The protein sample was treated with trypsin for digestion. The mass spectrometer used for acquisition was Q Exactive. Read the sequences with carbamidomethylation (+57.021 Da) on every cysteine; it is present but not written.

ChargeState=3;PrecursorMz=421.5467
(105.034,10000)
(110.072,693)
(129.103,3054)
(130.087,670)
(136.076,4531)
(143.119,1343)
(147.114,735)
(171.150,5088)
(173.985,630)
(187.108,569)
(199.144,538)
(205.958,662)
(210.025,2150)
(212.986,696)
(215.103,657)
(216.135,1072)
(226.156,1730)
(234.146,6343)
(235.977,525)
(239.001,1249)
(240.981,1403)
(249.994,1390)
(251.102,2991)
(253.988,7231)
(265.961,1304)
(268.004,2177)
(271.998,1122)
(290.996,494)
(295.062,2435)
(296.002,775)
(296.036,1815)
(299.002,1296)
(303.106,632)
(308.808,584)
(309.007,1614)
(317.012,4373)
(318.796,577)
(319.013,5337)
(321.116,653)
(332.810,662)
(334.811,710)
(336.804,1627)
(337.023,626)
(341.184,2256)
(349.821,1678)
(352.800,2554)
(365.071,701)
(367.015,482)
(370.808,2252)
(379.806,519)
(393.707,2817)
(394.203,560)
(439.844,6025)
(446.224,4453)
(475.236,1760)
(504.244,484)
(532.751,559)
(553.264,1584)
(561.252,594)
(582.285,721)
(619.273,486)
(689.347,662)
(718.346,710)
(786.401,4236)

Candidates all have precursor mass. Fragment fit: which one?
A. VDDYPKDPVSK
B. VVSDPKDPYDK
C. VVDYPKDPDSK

Best fit: C
The counts of b and y ions that match are 5 for A, 4 for B and 11 for C.

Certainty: 0.99
Peak identities: y1-H2O at 129.103; y1-NH3 at 130.087; immonium Y at 136.076; y1 at 147.114; a2 at 171.150; b2 at 199.144; y4-NH3^2 at 215.103; y2-H2O at 216.135; y2 at 234.146; int(PKD) at 341.184; y7^2 at 393.707; y4 at 446.224; y8^2 at 475.236; int(DYPK) at 504.244; y9^2 at 532.751; int(PKDPD) at 553.264; y5 at 561.252; y10^2 at 582.285; y6 at 689.347; y7 at 786.401